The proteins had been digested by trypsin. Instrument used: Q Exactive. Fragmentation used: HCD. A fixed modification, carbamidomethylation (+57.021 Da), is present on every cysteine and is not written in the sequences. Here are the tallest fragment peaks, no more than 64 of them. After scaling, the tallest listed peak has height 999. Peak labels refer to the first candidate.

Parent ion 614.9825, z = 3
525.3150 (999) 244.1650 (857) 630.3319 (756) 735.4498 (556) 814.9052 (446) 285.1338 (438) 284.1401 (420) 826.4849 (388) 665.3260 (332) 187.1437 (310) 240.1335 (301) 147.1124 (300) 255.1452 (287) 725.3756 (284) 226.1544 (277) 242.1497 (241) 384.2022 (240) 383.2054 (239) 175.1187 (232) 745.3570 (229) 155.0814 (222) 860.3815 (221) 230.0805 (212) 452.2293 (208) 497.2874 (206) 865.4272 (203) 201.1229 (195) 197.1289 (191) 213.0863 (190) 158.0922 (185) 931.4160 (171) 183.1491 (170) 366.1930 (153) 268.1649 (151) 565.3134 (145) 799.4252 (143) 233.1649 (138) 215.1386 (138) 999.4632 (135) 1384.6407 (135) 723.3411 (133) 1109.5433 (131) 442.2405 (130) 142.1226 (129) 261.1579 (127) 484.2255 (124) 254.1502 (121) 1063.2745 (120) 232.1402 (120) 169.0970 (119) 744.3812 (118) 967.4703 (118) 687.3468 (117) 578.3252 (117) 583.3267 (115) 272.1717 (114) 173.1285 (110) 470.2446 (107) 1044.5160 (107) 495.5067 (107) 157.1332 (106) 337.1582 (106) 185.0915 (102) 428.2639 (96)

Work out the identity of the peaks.
y1 +R (175.1187); y2 +G (232.1402); y6 (630.3319); y7 +D (745.3570); y8 +D (860.3815); y9 +A (931.4160); y10 +L (1044.5160); y12 2+ +RE (665.3260); y15 2+ +ALD (814.9052); y16 2+ +T (865.4272); b2 +LT (215.1386); b7 (799.4252); y1-NH3 (158.0922); y4-NH3 (442.2405); b2-H2O (197.1289); b3-H2O (268.1649); a2 (187.1437)

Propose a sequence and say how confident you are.
LTALDRELADDGNNLGR
Estimated confidence: near certain
Probably mixed in: LQAQHFPGTQPLPGVPR (3+), giving b2 (242.1497); y2 (272.1717); y4 (428.2639); y5 (525.3150); b6 (725.3756); y7 (735.4498)